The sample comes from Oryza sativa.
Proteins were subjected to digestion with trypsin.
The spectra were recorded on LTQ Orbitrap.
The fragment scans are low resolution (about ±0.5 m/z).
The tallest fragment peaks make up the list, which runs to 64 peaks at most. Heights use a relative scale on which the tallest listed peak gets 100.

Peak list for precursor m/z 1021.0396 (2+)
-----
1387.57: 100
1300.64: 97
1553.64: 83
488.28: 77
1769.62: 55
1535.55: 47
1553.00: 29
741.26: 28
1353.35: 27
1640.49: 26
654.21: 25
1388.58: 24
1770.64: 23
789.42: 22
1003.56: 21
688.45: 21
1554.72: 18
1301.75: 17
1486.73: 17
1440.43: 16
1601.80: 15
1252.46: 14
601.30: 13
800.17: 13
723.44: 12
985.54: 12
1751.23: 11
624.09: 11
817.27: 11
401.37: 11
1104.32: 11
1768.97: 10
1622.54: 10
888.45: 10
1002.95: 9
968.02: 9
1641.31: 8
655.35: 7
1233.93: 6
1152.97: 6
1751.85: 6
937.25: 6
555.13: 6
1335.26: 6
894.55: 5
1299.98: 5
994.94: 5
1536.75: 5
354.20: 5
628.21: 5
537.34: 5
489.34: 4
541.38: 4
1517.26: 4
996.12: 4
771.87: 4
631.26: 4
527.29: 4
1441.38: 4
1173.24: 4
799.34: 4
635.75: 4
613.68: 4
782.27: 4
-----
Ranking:
1. AAALLDVSPVTDVTSISEPR, firm
Molecular formula: C88H149N23O32 | Monoisotopic mass: 2040.0739 Da | Mass error: -4.5 ppm | Share of listed intensity explained: 80% | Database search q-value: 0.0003 | Source protein: Electron transfer flavoprotein subunit alpha, mitochondrial (ETFA, Q75LJ3) | Protein positions: 140-159 | Precursor neutral mass: 2040.065 Da | Residues whose order the peaks leave open: A2-L5, P9-V10, P19-R20
Peak annotations: 401.37 is y3 | 488.28 is y4 | 489.34 is y4 isotope | 527.29 is a6 | 537.34 is b6-H2O | 555.13 is b6 | 601.30 is y5 | 654.21 is b7 | 655.35 is b7 isotope | 688.45 is y6 | 723.44 is b8-H2O | 741.26 is b8 | 789.42 is y7 | 888.45 is y8 | 937.25 is b10 | 985.54 is y19++ | 1003.56 is y9 | 1104.32 is y10 | 1252.46 is b13 | 1300.64 is y12 | 1301.75 is y12 isotope | 1353.35 is b14 | 1387.57 is y13 | 1388.58 is y13 isotope | 1440.43 is b15 | 1441.38 is b15 isotope | 1486.73 is y14 | 1535.55 is b16-H2O | 1536.75 is b16-H2O isotope | 1553.64 is b16 | 1554.72 is b16 isotope | 1601.80 is y15 | 1622.54 is b17-H2O | 1751.85 is b18-H2O | 1769.62 is b18 | 1770.64 is b18 isotope